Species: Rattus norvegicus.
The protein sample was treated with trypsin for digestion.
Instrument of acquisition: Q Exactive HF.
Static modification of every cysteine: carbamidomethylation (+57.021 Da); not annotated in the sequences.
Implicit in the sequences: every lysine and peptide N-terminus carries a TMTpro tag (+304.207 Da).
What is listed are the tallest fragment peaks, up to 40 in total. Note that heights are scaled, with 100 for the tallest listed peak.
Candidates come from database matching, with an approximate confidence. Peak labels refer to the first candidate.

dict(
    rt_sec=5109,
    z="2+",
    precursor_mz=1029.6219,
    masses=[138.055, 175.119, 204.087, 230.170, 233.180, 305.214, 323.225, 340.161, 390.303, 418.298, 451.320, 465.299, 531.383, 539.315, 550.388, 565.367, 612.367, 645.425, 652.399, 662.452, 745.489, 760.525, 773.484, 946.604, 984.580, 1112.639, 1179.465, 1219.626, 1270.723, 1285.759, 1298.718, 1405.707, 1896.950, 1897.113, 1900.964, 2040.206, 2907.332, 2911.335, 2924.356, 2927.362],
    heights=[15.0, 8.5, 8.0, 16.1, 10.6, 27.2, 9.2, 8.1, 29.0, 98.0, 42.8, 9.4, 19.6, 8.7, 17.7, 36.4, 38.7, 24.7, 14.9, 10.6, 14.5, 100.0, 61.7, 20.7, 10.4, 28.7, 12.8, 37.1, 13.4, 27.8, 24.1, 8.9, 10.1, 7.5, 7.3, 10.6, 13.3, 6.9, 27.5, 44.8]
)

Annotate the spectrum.
cleaved tag at 305.214; int NQP at 340.161; a1 at 390.303; b1 at 418.298; y1 at 451.320; b2 at 531.383; y2 at 550.388; b3 at 645.425; a4 at 745.489; y4 at 760.525; b4 at 773.484; y5 at 946.604; b6 at 984.580; b7 at 1112.639; a8 at 1270.723; y8 at 1285.759; b8 at 1298.718

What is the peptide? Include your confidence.
LLNQPNQWPLVK (firm)

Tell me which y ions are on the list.
y1, y2, y4, y5 and y8.

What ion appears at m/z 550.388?
m/z: 550.388 | Ion: y2 | Description: the last 2 residues (VK), charge 1+

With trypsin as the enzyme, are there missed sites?
No.

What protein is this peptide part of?
Junction plakoglobin (Jup, Q6P0K8), residues 488 to 499.